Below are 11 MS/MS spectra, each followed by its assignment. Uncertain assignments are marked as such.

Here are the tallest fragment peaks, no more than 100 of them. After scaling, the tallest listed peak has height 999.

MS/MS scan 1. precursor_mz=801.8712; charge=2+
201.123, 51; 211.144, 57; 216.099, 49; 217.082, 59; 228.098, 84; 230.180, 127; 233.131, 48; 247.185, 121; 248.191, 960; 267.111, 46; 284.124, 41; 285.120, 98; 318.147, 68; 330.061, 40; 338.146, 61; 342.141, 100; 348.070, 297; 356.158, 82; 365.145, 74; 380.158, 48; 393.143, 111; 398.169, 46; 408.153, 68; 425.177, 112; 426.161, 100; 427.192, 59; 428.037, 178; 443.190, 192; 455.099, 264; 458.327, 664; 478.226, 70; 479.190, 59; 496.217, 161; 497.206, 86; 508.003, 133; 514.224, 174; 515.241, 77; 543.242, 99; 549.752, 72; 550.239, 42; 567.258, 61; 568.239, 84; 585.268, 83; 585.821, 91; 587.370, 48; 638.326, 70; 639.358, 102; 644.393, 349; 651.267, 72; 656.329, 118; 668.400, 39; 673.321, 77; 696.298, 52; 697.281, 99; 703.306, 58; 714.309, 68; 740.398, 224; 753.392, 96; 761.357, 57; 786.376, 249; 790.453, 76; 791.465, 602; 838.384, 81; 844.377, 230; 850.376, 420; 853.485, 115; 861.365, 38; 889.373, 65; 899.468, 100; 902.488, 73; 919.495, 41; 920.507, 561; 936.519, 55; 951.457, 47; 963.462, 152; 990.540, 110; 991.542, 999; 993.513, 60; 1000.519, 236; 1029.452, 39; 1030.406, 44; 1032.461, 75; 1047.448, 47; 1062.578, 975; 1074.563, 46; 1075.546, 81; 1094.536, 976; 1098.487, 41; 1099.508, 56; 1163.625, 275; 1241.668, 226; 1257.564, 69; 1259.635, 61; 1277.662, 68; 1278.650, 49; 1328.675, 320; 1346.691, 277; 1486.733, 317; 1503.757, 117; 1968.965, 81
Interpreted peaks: 248.191 -> y2 +PK[Label:2H(4)], 458.327 -> y4 +PL, 587.370 -> y5 +E, 644.393 -> y6 +G, 791.465 -> y7 +F, 920.507 -> y8 +E, 991.542 -> y9 +A, 1062.578 -> y10 +A, 1163.625 -> y11 +T, 1277.662 -> y12 +N, 230.180 -> y2-H2O, 902.488 -> y8-H2O, 1346.691 -> y13-H2O, 228.098 -> b3-H3PO4, 342.141 -> b4-H3PO4, 443.190 -> b5-H3PO4, 514.224 -> b6-H3PO4, 585.268 -> b7-H3PO4, 714.309 -> b8-H3PO4, 1047.448 -> b11-H3PO4, 211.144 -> PL internal, 216.099 -> NT internal, 284.124 -> GEP internal
Match: S[Phospho]ASNTAAEFGEPLPK[Label:2H(4)]
ID confidence: about even, 55%
Runners-up: SAS[Phospho]NTAAEFGEPLPK[Label:2H(4)] - about even, 45%
From protein: Zinc finger protein 217 (ZNF217, O75362)
Species: Homo sapiens

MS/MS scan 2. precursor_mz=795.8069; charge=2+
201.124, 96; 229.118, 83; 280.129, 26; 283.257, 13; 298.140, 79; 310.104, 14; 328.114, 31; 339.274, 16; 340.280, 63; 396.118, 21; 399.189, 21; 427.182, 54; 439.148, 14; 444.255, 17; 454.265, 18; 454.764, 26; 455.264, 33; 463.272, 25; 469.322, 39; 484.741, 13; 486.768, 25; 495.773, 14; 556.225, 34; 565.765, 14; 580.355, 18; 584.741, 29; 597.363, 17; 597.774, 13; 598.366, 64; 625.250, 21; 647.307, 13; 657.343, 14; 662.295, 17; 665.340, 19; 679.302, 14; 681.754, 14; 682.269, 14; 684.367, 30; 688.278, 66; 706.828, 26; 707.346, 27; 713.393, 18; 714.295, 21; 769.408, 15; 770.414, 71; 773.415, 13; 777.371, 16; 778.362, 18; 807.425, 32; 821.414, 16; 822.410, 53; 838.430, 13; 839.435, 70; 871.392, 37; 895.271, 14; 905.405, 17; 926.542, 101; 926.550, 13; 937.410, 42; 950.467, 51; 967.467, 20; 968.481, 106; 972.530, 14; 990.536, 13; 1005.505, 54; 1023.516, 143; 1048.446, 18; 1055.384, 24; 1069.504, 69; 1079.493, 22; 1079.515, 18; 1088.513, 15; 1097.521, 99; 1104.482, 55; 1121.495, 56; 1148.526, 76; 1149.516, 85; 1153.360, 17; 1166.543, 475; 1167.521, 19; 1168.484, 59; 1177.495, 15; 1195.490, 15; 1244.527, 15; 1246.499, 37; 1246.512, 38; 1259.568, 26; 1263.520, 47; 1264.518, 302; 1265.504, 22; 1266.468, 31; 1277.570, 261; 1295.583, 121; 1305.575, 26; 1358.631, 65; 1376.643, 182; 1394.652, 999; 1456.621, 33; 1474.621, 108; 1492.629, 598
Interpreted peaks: 283.257 -> y2 +K[Label:2H(4)]K[Label:2H(4)], 340.280 -> y3 +G, 469.322 -> y4 +E, 598.366 -> y5 +E, 713.393 -> y6 +D, 770.414 -> y7 +G, 937.410 -> y8 +S[Phospho], 1195.490 -> y10 +EE, 681.754 -> y11++ +S[Phospho], 229.118 -> b2 +VE, 396.118 -> b3 +S[Phospho], 580.355 -> y5-H2O, 839.435 -> y8-H3PO4, 968.481 -> y9-H3PO4, 1048.446 -> y9-H2O, 484.741 -> y9-H3PO4++, 1097.521 -> y10-H3PO4, 1177.495 -> y10-H2O, 1264.518 -> y11-H3PO4, 298.140 -> b3-H3PO4, 427.182 -> b4-H3PO4, 556.225 -> b5-H3PO4, 895.271 -> b8-H3PO4, 1153.360 -> b10-H3PO4, 201.124 -> a2
Match: VES[Phospho]EES[Phospho]GDEEGK[Label:2H(4)]K[Label:2H(4)]
ID confidence: almost certain, 99%
Formula: C56H85[2H]8N15O34P2
Share of listed intensity explained: 22%
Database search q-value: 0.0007
From protein: Protein phosphatase 1 regulatory subunit 7 (PPP1R7, Q15435)
Species: Homo sapiens

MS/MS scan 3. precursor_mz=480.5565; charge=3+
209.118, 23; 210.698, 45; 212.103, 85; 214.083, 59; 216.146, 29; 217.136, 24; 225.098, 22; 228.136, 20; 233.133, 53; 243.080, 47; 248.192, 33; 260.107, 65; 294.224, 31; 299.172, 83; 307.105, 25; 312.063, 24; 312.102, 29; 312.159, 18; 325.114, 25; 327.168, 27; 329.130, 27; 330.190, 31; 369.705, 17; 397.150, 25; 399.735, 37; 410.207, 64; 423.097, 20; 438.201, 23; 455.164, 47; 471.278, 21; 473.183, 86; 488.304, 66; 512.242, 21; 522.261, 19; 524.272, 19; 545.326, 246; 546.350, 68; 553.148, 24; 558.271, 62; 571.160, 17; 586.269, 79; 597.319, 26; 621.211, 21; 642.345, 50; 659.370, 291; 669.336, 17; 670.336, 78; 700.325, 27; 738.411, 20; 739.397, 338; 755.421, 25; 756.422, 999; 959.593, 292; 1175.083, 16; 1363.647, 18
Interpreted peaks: 294.224 -> y2 +IR[Label:13C(6)], 216.146 -> y3++ +H, 488.304 -> y4 +G, 545.326 -> y5 +G, 659.370 -> y6 +N, 330.190 -> y6++, 756.422 -> y7 +P, 260.107 -> b2 +MQ, 571.160 -> b5 +S[Phospho]SG, 471.278 -> y4-NH3, 642.345 -> y6-NH3, 739.397 -> y7-NH3, 243.080 -> b2-NH3, 329.130 -> b3-H3PO4, 473.183 -> b5-H3PO4, 553.148 -> b5-H2O, 586.269 -> b6-H3PO4, 212.103 -> PN internal
Match: MQS[Phospho]SGIPNGGHIR[Label:13C(6)]
ID confidence: more likely than not, 70%
Runners-up: MQSS[Phospho]GIPNGGHIR[Label:13C(6)] - less likely, 25%
From protein: E3 ubiquitin-protein ligase UBR4 (UBR4, Q5T4S7)
Species: Homo sapiens

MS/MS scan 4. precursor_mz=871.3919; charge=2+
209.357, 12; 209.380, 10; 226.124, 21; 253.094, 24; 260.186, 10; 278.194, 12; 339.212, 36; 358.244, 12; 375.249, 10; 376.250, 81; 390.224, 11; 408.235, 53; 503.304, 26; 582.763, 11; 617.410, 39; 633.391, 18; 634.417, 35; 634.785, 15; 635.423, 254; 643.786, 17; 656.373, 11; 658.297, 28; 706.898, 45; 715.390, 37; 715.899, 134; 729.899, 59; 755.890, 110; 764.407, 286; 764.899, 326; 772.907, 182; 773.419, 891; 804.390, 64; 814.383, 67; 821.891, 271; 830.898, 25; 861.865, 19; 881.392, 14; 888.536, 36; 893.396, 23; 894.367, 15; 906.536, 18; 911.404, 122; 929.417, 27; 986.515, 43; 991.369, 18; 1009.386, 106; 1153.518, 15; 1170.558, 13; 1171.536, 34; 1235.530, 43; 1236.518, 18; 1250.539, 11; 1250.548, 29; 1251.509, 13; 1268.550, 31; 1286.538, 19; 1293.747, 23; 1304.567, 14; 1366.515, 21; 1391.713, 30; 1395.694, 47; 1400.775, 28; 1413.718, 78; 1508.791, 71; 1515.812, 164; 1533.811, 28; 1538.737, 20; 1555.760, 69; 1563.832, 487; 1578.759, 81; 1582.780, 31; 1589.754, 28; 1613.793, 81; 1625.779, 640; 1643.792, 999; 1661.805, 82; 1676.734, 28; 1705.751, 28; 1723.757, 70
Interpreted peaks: 376.250 -> y3 +PQK[Label:2H(4)], 635.423 -> y5 +PR[Label:13C(6)], 986.515 -> y8 +PSS[Phospho], 253.094 -> b2 +DH, 888.536 -> y8-H3PO4, 1391.713 -> y12-H3PO4, 764.899 -> y13-H3PO4++, 658.297 -> b6-H3PO4, 1009.386 -> b9-H3PO4, 1268.550 -> b11-H3PO4, 634.785 -> b11-H3PO4++
Match: DHS[Phospho]SSR[Label:13C(6)]PSS[Phospho]PR[Label:13C(6)]PQK[Label:2H(4)]
ID confidence: less likely, 35%
Runners-up: DHSSS[Phospho]R[Label:13C(6)]PSS[Phospho]PR[Label:13C(6)]PQK[Label:2H(4)] - less likely, 25%; DHSS[Phospho]SR[Label:13C(6)]PSS[Phospho]PR[Label:13C(6)]PQK[Label:2H(4)] - less likely, 25%

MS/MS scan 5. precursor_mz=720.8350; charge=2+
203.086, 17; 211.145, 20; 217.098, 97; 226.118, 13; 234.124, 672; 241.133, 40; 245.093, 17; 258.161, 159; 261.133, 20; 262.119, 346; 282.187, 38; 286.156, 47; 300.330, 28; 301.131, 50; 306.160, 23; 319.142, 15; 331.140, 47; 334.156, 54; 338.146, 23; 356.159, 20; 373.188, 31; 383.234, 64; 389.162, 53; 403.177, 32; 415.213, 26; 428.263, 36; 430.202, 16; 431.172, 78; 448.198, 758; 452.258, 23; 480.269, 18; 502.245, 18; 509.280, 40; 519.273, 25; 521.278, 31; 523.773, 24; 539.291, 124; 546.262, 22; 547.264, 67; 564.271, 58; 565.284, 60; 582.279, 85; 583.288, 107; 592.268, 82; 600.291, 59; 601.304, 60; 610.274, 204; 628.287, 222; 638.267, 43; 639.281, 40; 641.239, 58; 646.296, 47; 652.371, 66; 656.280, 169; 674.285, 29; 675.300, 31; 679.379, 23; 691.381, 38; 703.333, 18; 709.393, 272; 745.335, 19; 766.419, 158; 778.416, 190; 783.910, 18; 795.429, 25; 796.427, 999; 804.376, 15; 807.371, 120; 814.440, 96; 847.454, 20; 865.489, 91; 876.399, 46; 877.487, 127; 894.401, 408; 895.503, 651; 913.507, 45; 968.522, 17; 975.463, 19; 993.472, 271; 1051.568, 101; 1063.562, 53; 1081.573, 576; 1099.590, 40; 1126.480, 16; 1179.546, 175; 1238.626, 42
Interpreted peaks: 282.187 -> y2 +TR[Label:13C(6)], 383.234 -> y3 +T, 807.371 -> y7, 894.401 -> y8 +S, 993.472 -> y9 +V, 1179.546 -> y10 +W, 262.119 -> b2 +NF, 448.198 -> b3 +W, 547.264 -> b4 +V, 452.258 -> y4-H3PO4, 539.291 -> y5-H3PO4, 652.371 -> y6-H3PO4, 709.393 -> y7-H3PO4, 796.427 -> y8-H3PO4, 876.399 -> y8-H2O, 975.463 -> y9-H2O, 1081.573 -> y10-H3PO4, 245.093 -> b2-NH3, 431.172 -> b3-NH3, 234.124 -> a2, 519.273 -> a4, 258.161 -> WV-CO internal, 286.156 -> WV internal, 306.160 -> FW-CO internal, 334.156 -> FW internal, 373.188 -> WVS internal
Match: NFWVSGLSS[Phospho]TTR[Label:13C(6)]
ID confidence: more likely than not, 65%
Runners-up: NFWVSGLS[Phospho]STTR[Label:13C(6)] - less likely, 30%
From protein: Scaffold attachment factor B1 (SAFB, Q15424)
Species: Homo sapiens

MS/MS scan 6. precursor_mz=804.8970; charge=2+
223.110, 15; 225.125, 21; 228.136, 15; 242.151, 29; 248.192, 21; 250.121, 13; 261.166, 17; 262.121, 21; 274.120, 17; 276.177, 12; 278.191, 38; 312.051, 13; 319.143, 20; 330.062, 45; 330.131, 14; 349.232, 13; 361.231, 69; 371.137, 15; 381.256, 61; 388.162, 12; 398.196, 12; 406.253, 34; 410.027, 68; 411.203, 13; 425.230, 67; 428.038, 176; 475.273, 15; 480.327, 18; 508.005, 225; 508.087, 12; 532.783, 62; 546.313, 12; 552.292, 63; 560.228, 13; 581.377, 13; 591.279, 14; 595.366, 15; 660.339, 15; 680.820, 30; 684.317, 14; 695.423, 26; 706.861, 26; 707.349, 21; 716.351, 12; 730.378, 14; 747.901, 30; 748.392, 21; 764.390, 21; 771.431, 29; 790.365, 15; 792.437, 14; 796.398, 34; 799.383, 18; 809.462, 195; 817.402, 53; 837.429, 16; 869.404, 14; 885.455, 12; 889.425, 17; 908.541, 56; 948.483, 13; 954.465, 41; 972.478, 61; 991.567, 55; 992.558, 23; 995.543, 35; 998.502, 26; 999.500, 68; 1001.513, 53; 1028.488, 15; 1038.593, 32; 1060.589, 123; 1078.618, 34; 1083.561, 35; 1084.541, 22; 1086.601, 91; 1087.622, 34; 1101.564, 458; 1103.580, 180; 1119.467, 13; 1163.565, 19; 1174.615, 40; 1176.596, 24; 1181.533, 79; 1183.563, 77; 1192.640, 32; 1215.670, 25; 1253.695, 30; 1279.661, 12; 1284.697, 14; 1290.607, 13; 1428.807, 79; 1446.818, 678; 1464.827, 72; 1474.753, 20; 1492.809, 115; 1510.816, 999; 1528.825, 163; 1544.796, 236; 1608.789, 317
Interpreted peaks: 278.191 -> y2 +PR[Label:13C(6)], 425.230 -> y3 +M[Oxidation], 837.429 -> y7, 1279.661 -> y11, 330.131 -> b2 +R[Label:13C(6)]S[Phospho], 560.228 -> b4 +TE, 885.455 -> b7 +LVL, 972.478 -> b8 +S, 261.166 -> y2-NH3, 361.231 -> y3-CH4SO, 660.339 -> y6-CH4SO, 1215.670 -> y11-CH4SO, 954.465 -> b8-H2O, 1086.601 -> b10-H3PO4, 796.398 -> prec-NH3++, 1608.789 -> prec
Match: R[Label:13C(6)]S[Phospho]TELVLSPDM[Oxidation]PR[Label:13C(6)]
ID confidence: less likely, 35%

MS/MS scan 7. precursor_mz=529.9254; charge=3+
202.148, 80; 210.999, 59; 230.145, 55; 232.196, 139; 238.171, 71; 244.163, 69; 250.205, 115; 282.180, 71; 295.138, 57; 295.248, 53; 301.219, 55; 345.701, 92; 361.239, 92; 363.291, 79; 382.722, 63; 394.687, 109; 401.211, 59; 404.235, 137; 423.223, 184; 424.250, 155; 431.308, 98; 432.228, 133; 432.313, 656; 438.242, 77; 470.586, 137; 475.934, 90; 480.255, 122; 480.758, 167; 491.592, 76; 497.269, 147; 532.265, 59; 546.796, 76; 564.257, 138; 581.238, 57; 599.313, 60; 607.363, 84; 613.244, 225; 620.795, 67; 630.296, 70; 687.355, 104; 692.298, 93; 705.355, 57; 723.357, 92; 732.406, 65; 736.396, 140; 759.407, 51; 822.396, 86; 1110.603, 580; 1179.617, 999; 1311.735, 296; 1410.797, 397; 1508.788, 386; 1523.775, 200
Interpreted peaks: 250.205 -> y2 +VK[Label:2H(4)], 363.291 -> y3 +L, 607.363 -> y5 +ED, 736.396 -> y6 +E, 295.248 -> b2 +R[Label:13C(6)]K[Label:2H(4)], 613.244 -> b9++, 232.196 -> y2-H2O, 564.257 -> b9-H3PO4++, 620.795 -> b10-H3PO4++, 497.269 -> prec-H3PO4+++
Match: R[Label:13C(6)]K[Label:2H(4)]S[Phospho]NEM[Oxidation]EEDLVK[Label:2H(4)]
ID confidence: more likely than not, 75%

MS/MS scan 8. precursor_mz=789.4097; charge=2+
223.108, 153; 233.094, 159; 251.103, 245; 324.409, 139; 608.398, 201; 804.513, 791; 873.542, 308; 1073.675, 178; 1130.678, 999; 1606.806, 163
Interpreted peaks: 608.398 -> y6, 804.513 -> y8 +PV, 251.103 -> b2 +YS, 873.542 -> y9-H3PO4, 1130.678 -> y12-H3PO4, 233.094 -> b2-H2O, 223.108 -> a2
Match: YSVGSLS[Phospho]PVSASVLK[Label:2H(4)]
ID confidence: highly likely, 85%
Formula: C67H109[2H]4N16O25P
Share of listed intensity explained: 86%
From protein: Protein DBF4 homolog A (DBF4, Q9UBU7)
Species: Homo sapiens

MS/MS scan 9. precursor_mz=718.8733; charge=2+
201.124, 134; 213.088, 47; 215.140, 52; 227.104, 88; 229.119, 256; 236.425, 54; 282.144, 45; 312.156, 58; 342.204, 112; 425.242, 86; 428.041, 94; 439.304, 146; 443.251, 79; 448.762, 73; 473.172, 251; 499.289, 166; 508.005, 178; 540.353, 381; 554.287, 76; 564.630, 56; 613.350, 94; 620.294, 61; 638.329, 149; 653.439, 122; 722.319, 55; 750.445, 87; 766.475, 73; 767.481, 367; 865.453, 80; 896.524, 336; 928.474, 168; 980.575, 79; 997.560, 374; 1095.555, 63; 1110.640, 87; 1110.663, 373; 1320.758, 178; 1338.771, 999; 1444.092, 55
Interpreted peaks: 638.329 -> y5, 865.453 -> y7 +NL, 1095.555 -> y9 +TE, 229.119 -> b2 +LD, 342.204 -> b3 +L, 443.251 -> b4 +T, 439.304 -> y4-H3PO4, 540.353 -> y5-H3PO4, 653.439 -> y6-H3PO4, 767.481 -> y7-H3PO4, 896.524 -> y8-H3PO4, 448.762 -> y8-H3PO4++, 997.560 -> y9-H3PO4, 499.289 -> y9-H3PO4++, 1110.640 -> y10-H3PO4, 613.350 -> y11-H3PO4++, 425.242 -> b4-H2O, 554.287 -> b5-H2O, 620.294 -> b11-NH3++, 201.124 -> a2, 215.140 -> LT internal
Match: LDLTENLTGS[Phospho]K[Label:2H(4)]R[Label:13C(6)]
ID confidence: almost certain, 98%
Formula: C50[13C]6H96[2H]4N17O24P
Share of listed intensity explained: 53%
From protein: Proliferation marker protein Ki-67 (MKI67, P46013)
Species: Homo sapiens

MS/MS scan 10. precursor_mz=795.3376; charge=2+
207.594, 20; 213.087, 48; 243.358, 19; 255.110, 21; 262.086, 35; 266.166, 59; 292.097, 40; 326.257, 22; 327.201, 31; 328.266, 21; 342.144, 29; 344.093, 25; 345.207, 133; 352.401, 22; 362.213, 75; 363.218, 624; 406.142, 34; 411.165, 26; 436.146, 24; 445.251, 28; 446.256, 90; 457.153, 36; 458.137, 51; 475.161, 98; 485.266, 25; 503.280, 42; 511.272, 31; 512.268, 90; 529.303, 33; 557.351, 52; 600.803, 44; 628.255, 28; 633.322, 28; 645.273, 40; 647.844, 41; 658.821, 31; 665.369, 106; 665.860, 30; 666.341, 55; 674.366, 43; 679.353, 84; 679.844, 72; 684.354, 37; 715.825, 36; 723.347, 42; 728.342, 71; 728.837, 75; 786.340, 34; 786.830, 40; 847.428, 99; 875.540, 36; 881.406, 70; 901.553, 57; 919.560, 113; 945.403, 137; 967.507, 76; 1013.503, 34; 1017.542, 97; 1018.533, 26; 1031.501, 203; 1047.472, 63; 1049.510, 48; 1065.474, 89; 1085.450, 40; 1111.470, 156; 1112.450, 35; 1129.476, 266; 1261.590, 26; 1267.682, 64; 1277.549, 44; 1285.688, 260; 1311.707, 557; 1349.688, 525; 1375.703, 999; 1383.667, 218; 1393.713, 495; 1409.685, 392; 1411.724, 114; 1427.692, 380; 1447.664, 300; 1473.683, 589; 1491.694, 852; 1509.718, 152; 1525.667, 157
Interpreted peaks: 266.166 -> y2 +DK[Label:2H(4)], 363.218 -> y3 +P, 645.273 -> y5 +TT[Phospho], 1017.542 -> y8 +PLR[Label:13C(6)], 292.097 -> b3 +SGM[Oxidation], 406.142 -> b4 +N, 945.403 -> b8, 345.207 -> y3-H2O, 446.256 -> y4-H3PO4, 628.255 -> y5-NH3, 919.560 -> y8-H3PO4, 600.803 -> y10-H3PO4++, 342.144 -> b4-CH4SO, 475.161 -> b5-H3PO4, 847.428 -> b8-H3PO4, 881.406 -> b8-CH4SO, 1129.476 -> b10-H3PO4, 786.340 -> prec-H2O++, 786.830 -> prec-NH3++
Match: SGM[Oxidation]NS[Phospho]PLR[Label:13C(6)]TT[Phospho]PDK[Label:2H(4)]
ID confidence: highly likely, 95%
Formula: C51[13C]6H96[2H]4N18O28P2S
Share of listed intensity explained: 20%
From protein: Zinc finger protein 148 (ZNF148, Q9UQR1)
Species: Homo sapiens

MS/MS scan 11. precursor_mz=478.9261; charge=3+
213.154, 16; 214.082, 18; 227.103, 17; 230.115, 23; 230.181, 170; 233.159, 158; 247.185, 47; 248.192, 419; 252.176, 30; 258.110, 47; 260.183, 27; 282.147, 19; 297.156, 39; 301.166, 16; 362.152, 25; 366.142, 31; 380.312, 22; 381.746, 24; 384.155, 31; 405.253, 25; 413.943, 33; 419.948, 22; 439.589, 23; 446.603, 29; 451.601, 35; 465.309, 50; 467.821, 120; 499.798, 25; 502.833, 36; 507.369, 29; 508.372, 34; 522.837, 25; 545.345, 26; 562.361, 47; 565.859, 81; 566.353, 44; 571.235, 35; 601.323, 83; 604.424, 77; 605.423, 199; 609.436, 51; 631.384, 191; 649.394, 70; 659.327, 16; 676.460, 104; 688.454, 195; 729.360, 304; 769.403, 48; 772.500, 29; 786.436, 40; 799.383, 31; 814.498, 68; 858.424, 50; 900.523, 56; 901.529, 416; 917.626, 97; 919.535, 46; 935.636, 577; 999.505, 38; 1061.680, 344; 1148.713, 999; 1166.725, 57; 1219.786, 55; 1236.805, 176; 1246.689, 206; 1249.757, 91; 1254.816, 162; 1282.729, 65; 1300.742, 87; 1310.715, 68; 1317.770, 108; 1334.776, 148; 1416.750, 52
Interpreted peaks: 248.192 -> y2 +PK[Label:2H(4)], 380.312 -> y3 +K[Label:2H(4)], 508.372 -> y5 +GA, 676.460 -> y7 +PA, 935.636 -> y9 +PR[Label:13C(6)], 1246.689 -> y12 +SGS[Phospho], 230.181 -> y2-H2O, 502.833 -> y10-H3PO4++, 1061.680 -> y11-H3PO4, 1148.713 -> y12-H3PO4, 1249.757 -> y13-H3PO4, 258.110 -> b3-H2O, 297.156 -> PAGA internal
Match: STSGS[Phospho]PR[Label:13C(6)]PAGAK[Label:2H(4)]PK[Label:2H(4)]
ID confidence: highly likely, 95%
Formula: C50[13C]6H90[2H]8N19O22P
Share of listed intensity explained: 42%
From protein: Isoform 2 of Histone deacetylase complex subunit SAP130 (SAP130, Q9H0E3-2)
Species: Homo sapiens

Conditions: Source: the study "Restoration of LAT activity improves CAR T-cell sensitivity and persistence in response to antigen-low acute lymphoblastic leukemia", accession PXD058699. organism=Homo sapiens. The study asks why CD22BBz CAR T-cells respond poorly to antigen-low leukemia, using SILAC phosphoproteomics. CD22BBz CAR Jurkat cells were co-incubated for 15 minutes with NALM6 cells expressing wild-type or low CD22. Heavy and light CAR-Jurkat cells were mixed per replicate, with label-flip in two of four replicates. Protease used: trypsin. What were the spectra measured on? Q Exactive HF-X. The software merged each recognised isotope cluster into one peak at charge 1.